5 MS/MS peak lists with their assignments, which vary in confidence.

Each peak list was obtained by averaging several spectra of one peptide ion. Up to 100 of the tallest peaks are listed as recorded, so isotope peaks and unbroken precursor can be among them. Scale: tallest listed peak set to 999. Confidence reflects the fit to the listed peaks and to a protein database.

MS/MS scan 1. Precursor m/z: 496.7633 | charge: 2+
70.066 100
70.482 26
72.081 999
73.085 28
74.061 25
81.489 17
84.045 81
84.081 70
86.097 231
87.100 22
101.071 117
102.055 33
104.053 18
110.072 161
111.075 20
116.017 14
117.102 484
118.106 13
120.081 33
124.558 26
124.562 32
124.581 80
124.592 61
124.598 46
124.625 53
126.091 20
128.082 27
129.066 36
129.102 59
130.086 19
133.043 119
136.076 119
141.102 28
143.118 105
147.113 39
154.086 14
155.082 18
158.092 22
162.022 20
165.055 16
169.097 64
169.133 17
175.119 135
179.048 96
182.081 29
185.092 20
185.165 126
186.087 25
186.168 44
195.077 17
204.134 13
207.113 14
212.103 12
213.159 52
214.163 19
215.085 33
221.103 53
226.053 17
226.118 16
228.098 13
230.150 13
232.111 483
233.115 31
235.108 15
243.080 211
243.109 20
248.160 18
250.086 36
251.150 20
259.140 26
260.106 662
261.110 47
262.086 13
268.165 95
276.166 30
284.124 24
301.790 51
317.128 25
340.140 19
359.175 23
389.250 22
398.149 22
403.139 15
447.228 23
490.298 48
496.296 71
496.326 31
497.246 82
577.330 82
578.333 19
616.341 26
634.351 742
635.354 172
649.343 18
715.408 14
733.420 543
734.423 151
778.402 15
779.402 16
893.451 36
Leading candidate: VC(cam)VGSTLTR [very strong, 99%]
Monoisotopic mass: 991.5121 Da | Cleavages seen: 8 of 8
What each peak is:
y1	175.119
y2	276.166
y3	389.250
y4	490.298
y5	577.330
y6	634.351
y7	733.420
y8	893.451
y8 2+	447.228
b2	260.106
b3	359.175
y1-NH3	158.092
y2-NH3	259.140
y6-H2O	616.341
y7-H2O	715.408
a2	232.111
int(C(cam)VG)	317.128
imm(V)	72.081
imm(T)	74.061
imm(L/I)	86.097
imm(C(cam))	133.043
imm(V) isotope	73.085
imm(L/I) isotope	87.100
a2 isotope	233.115
b2 isotope	261.110
y5 isotope	578.333
y6 isotope	635.354
y7 isotope	734.423

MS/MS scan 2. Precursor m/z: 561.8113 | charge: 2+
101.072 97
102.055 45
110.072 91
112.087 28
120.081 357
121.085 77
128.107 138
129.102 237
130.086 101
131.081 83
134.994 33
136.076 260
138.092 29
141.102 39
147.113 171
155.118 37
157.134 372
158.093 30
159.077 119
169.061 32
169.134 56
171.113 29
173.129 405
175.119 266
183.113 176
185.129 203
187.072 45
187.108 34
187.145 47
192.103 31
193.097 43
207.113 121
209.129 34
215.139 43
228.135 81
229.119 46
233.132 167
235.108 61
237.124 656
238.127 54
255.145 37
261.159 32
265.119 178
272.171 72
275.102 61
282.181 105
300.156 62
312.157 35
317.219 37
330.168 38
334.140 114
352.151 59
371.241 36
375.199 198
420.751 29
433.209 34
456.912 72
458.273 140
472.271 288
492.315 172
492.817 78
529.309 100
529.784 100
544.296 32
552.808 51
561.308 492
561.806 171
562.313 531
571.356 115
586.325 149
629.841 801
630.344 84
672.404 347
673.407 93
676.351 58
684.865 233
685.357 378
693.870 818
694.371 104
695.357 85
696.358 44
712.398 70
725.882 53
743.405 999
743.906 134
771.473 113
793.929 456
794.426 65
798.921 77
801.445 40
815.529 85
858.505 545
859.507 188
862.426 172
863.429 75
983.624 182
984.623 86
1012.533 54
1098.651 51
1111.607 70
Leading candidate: TYSVTLSVPR [very strong, 99%]
Monoisotopic mass: 1121.6081 Da | Cleavages seen: 8 of 9
What each peak is:
y1	175.119
y2	272.171
y3	371.241
y4	458.273
y5	571.356
y6	672.404
y7	771.473
y8	858.505
b2	265.119
b3	352.151
y1-NH3	158.093
y2-NH3	255.145
y8-H2O 2+	420.751
b3-H2O	334.140
b4-H2O	433.209
a2	237.124
precursor-H2O 2+	552.808
precursor 2+	561.806
imm(R-NH3)	112.087
imm(Y)	136.076
a2 isotope	238.127
y6 isotope	673.407
y8 isotope	859.507

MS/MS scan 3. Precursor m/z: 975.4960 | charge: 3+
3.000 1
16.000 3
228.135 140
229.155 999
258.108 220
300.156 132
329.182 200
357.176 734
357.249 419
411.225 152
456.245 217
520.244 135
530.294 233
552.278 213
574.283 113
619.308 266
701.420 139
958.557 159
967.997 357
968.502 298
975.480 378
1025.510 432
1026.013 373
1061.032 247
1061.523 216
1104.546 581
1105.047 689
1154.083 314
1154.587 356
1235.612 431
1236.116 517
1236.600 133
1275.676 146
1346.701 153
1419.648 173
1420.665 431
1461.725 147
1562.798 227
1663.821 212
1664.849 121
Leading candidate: VGAEVYVSANGTLTTDATSEGTVTKDPLK [strong, 90%]
Monoisotopic mass: 2923.4662 Da | Cleavages seen: 13 of 28
What each peak is:
y3	357.249
y6	701.420
y9	958.557
y12	1275.676
y13	1346.701
y14	1461.725
y15	1562.798
y16	1663.821
y19 2+	967.997
b3	228.135
b4	357.176
b5	456.245
b6	619.308
a4	329.182
int(GAE)	258.108
int(AEV)	300.156
y19 2+ isotope	968.502
y16 isotope	1664.849

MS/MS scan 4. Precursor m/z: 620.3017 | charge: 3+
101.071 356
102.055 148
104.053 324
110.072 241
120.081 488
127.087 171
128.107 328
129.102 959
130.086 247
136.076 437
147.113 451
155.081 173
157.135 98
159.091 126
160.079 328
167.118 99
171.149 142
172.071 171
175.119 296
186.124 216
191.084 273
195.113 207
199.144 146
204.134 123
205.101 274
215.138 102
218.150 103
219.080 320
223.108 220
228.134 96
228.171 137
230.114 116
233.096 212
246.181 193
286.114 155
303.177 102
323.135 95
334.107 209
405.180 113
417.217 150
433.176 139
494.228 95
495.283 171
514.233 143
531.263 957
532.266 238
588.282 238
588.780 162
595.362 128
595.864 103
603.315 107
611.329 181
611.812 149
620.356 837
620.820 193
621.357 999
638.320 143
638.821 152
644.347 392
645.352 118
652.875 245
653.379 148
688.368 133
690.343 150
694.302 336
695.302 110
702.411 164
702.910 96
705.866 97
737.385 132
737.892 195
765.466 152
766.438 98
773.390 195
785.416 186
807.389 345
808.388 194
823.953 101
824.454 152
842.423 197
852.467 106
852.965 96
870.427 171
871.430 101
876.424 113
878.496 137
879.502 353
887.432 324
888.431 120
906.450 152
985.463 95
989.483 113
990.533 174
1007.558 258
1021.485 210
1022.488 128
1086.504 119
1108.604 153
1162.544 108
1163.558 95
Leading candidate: VKYWM(ox)TFNEINNQR [very strong, 98%]
Monoisotopic mass: 1857.8832 Da | Cleavages seen: 8 of 13
What each peak is:
y1	175.119
y2	303.177
y3	417.217
y4	531.263
y5	644.347
y6	773.390
y7	887.432
b2	228.171
b8	1086.504
y4-NH3	514.233
b6-H2O	807.389
imm(Q)	101.071
imm(E)	102.055
imm(M)	104.053
imm(F)	120.081
imm(Y)	136.076
imm(W)	159.091
y4 isotope	532.266
y5 isotope	645.352
b6-H2O isotope	808.388
y7 isotope	888.431

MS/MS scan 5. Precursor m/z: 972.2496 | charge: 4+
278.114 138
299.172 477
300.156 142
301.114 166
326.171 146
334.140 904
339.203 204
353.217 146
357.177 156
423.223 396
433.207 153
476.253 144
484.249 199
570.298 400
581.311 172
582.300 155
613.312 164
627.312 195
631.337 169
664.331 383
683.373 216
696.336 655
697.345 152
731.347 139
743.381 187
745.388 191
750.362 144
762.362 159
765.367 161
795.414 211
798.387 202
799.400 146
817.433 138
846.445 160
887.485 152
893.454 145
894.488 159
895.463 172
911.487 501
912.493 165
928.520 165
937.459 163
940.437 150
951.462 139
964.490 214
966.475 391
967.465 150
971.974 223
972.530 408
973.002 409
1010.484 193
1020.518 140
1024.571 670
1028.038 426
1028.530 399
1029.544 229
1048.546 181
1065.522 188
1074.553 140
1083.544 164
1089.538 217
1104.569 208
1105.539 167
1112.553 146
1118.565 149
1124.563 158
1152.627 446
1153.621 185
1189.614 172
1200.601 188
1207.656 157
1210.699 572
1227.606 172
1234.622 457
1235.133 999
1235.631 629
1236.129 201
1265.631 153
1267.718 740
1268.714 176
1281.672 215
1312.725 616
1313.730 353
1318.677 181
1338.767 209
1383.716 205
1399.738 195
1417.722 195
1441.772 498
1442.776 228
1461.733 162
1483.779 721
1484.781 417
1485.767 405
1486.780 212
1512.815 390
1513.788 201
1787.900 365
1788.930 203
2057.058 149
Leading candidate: VPVPPGC(cam)LIDVN(deam)GVPTTNPAVMQESPLGSLLTFAEHK [weak, 50%]; or VPVPPGC(cam)LIDVNGVPTTN(deam)PAVMQESPLGSLLTFAEHK [weak, 40%]
What each peak is, assuming the first:
y4	484.249
y5	631.337
y7 2+	423.223
y12	1312.725
y13	1399.738
y16	1787.900
y16 2+	894.488
y19 2+	1028.038
y23 2+	1234.622
b10	1048.546
y5-H2O	613.312
y19 2+ isotope	1028.530
y23 2+ isotope	1235.133
y23 2+ 2nd isotope	1235.631
y23 2+ 3rd isotope	1236.129
y12 isotope	1313.730
y16 isotope	1788.930

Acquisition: The analysed material came from Escherichia coli. Ions fragmented via HCD.